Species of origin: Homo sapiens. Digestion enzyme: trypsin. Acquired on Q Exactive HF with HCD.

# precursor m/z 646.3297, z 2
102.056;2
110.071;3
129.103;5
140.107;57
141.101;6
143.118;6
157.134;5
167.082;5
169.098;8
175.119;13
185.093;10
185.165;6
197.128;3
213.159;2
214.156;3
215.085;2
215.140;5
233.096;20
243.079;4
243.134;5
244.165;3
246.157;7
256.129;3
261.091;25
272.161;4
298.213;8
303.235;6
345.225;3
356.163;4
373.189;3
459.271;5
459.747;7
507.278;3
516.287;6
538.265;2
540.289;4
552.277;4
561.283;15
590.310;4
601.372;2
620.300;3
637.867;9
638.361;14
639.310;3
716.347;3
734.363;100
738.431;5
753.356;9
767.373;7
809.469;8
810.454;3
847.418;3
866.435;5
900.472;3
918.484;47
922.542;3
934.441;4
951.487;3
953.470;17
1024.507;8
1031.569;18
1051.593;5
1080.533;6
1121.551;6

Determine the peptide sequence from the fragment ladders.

Converting the precursor at m/z 646.3297 (2+) to neutral mass gives 1290.645 Da.

y-ion ladder, read starting at the C-terminus, from H2O plus a proton (19.018):
y1 175.119: +156.101 = R
y2 246.157: +71.038 = A
y3 345.225: +99.068 = V
y4 459.271: +114.046 = N
y5 590.310: +131.039 = M
y7 734.363: +144.053 = a gap, perhaps G + S
y(n) 918.484: +184.121 = a gap, perhaps A + L/I
y(n) 1031.569: +113.085 = L/I
Taking the last y ion from MH+ leaves 260.08 = a gap, perhaps E + M

The steps fix <260.08>L<184.121><144.053>MNVAR, where a mass stands for residues that they leave open. Any L could be I.

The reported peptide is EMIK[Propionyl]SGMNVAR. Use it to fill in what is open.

EM weighs 260.083, for the gap of 260.08.
K[Propionyl] weighs 184.121, for the gap of 184.121.
SG weighs 144.053, for the gap of 144.053.
Calculated mass 1290.642 Da; observed 1290.645 Da.

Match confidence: strong
Explained peaks: 175.12 is y1, 246.16 is y2, 345.23 is y3, 459.27 is y4, 590.31 is y5, 734.36 is y7, 918.48 is y8, 459.75 is y8 2+, 1031.57 is y9, 516.29 is y9 2+, 261.09 is b2, 716.35 is y7-H2O, 900.47 is y8-H2O, 507.28 is y9-H2O 2+, 243.08 is b2-H2O, 356.16 is b3-H2O, 540.29 is b4-H2O, 102.06 is a1, 233.10 is a2, 244.17 is int. K[Propionyl]S-CO, 272.16 is int. K[Propionyl]S, 298.21 is int. IK[Propionyl]